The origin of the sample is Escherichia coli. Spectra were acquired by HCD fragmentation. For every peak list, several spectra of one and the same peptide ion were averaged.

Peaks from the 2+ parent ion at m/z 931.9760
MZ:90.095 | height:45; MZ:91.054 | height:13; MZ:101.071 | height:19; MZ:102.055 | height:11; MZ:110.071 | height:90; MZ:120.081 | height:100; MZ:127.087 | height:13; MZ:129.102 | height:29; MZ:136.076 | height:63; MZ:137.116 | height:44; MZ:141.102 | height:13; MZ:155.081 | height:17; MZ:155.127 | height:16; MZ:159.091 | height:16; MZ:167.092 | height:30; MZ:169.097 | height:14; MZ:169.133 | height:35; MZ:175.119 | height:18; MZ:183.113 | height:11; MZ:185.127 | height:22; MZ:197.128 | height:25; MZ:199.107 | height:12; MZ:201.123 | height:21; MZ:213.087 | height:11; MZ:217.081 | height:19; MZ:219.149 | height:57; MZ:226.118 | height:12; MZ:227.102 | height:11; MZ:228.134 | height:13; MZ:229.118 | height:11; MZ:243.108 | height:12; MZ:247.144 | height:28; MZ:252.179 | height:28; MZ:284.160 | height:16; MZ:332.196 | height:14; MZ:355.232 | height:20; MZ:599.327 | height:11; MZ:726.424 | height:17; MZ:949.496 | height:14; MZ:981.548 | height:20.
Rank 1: FVTDLNQPVSVYM[+15.9949]TPK[+8.0142]
Chance of being right: 60%
Labelled peaks:
MZ:90.095 | height:45 | annotation:unassigned; MZ:91.054 | height:13 | annotation:unassigned; MZ:101.071 | height:19 | annotation:immonium Q; MZ:102.055 | height:11 | annotation:unassigned; MZ:110.071 | height:90 | annotation:unassigned; MZ:120.081 | height:100 | annotation:immonium F; MZ:127.087 | height:13 | annotation:unassigned; MZ:129.102 | height:29 | annotation:unassigned; MZ:136.076 | height:63 | annotation:immonium Y; MZ:137.116 | height:44 | annotation:y1-H2O+; MZ:141.102 | height:13 | annotation:unassigned; MZ:155.081 | height:17 | annotation:unassigned; MZ:155.127 | height:16 | annotation:y1+; MZ:159.091 | height:16 | annotation:unassigned; MZ:167.092 | height:30 | annotation:unassigned; MZ:169.097 | height:14 | annotation:unassigned; MZ:169.133 | height:35 | annotation:unassigned; MZ:175.119 | height:18 | annotation:unassigned; MZ:183.113 | height:11 | annotation:unassigned; MZ:185.127 | height:22 | annotation:unassigned; MZ:197.128 | height:25 | annotation:unassigned; MZ:199.107 | height:12 | annotation:unassigned; MZ:201.123 | height:21 | annotation:unassigned; MZ:213.087 | height:11 | annotation:unassigned; MZ:217.081 | height:19 | annotation:unassigned; MZ:219.149 | height:57 | annotation:a2+; MZ:226.118 | height:12 | annotation:unassigned; MZ:227.102 | height:11 | annotation:unassigned; MZ:228.134 | height:13 | annotation:unassigned; MZ:229.118 | height:11 | annotation:unassigned; MZ:243.108 | height:12 | annotation:unassigned; MZ:247.144 | height:28 | annotation:b2+; MZ:252.179 | height:28 | annotation:y2+; MZ:284.160 | height:16 | annotation:int PVS; MZ:332.196 | height:14 | annotation:unassigned; MZ:355.232 | height:20 | annotation:unassigned; MZ:599.327 | height:11 | annotation:y5-CH4SO+; MZ:726.424 | height:17 | annotation:unassigned; MZ:949.496 | height:14 | annotation:unassigned; MZ:981.548 | height:20 | annotation:y9-CH4SO+.